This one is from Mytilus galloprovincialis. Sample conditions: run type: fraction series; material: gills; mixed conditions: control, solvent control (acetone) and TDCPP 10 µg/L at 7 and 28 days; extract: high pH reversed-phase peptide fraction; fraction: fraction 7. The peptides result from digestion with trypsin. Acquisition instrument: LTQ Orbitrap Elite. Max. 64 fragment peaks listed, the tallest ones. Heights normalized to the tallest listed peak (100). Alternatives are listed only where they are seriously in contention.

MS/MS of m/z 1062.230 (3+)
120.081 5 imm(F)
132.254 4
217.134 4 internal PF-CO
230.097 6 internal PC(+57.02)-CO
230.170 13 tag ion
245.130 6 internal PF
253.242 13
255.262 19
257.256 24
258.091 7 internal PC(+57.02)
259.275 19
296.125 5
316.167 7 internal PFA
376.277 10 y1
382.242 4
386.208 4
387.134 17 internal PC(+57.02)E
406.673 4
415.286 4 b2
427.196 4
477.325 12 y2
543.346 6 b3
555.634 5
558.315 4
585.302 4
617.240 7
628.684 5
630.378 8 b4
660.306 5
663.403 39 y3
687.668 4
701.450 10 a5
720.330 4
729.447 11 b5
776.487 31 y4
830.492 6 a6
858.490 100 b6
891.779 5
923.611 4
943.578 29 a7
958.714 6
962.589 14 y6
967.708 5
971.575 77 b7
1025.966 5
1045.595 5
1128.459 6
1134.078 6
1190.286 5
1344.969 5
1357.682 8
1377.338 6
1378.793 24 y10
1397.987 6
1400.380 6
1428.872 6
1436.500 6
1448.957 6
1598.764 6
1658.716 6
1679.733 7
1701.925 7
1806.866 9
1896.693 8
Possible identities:
  K(+229.16)GQSVEIPC(+57.02)EFTSNPFATSVIWTK(+229.16) [good]
Chemical formula: C139[13C]8H228N32[15N]2O42S | Intensity explained: 62% | Protein: Hemicentin (MGAL_10B052986, A0A8B6GHQ6) | Protein positions: 3601-3624 | Species: Mytilus galloprovincialis | Neutral mass: 3183.668 Da | Residues the ladder does not order: K1-G2, P8-N14, P15-T18, S19-V20